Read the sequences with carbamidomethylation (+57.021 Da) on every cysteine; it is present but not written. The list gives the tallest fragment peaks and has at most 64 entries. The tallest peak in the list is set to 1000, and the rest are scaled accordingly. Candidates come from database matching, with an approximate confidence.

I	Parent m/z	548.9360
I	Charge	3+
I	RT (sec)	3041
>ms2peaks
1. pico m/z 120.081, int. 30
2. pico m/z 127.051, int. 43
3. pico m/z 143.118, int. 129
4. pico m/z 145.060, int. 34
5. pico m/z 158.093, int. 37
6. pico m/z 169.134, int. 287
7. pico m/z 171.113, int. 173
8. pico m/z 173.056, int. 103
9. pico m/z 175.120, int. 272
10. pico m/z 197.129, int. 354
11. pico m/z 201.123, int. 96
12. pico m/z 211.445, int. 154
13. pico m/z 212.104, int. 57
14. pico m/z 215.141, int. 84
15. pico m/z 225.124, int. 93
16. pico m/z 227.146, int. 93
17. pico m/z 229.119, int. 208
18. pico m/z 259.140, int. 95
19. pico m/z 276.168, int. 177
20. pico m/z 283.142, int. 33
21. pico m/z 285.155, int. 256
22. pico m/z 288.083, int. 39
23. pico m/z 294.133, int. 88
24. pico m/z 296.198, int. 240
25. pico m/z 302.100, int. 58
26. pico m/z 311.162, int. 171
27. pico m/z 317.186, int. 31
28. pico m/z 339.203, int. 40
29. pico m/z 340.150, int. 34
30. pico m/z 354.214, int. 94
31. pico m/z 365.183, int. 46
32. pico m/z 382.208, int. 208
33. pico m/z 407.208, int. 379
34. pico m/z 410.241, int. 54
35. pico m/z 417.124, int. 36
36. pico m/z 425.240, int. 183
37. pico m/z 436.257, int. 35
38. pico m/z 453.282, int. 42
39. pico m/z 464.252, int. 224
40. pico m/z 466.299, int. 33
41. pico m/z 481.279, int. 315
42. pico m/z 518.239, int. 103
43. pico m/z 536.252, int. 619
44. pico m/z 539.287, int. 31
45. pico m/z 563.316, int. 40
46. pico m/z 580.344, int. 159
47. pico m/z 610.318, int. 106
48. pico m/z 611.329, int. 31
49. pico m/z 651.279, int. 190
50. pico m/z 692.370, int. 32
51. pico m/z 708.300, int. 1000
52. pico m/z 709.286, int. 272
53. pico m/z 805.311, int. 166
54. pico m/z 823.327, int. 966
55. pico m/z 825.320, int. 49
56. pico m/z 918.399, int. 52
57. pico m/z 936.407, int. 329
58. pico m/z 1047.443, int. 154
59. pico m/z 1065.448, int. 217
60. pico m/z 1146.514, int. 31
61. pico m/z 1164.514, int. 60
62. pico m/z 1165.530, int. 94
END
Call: VANPVVELDGDEMTR
Est. probability: 99%
Other contenders: none
Modifications: none | Elemental formula: C68H113N19O26S | Monoisotopic mass: 1643.7825 Da | Error: +2.2 ppm | Bonds covered: 13 of 14 | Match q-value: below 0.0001 | Protein match: Isocitrate dehydrogenase [NADP] (BruAb1_1204, Q57CU2) | Organism: Brucella abortus | Order taken from the database: V1-A2
Assigned peaks:
- 175.120: y1 +R
- 276.168: y2 +T
- 407.208: y3 +M
- 536.252: y4 +E
- 651.279: y5 +D
- 708.300: y6 +G
- 823.327: y7 +D
- 936.407: y8 +L
- 1065.448: y9 +E
- 1164.514: y10 +V
- 171.113: b2 +VA
- 285.155: b3 +N
- 382.208: b4 +P
- 481.279: b5 +V
- 580.344: b6 +V
- 158.093: y1-NH3
- 259.140: y2-NH3
- 518.239: y4-H2O
- 805.311: y7-H2O
- 918.399: y8-H2O
- 1047.443: y9-H2O
- 1146.514: y10-H2O
- 365.183: b4-NH3
- 464.252: b5-NH3
- 563.316: b6-NH3
- 692.370: b7-NH3
- 143.118: a2
- 354.214: a4
- 453.282: a5
- 145.060: internal-DG-CO
- 169.134: internal-PV-CO
- 173.056: internal-DG
- 197.129: internal-PV
- 201.123: internal-VE-CO
- 212.104: internal-NP
- 229.119: internal-VE
- 283.142: internal-ANP
- 288.083: internal-DGD
- 296.198: internal-PVV
- 302.100: internal-GDE
- 410.241: internal-NPVV
- 417.124: internal-DGDE
- 425.240: internal-PVVE

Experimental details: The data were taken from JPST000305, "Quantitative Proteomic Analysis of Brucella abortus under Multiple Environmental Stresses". Sampled organism(s): Brucella abortus. Sample details: strain: 104-M; material: cells. The protease here was trypsin. The instrument was Q Exactive.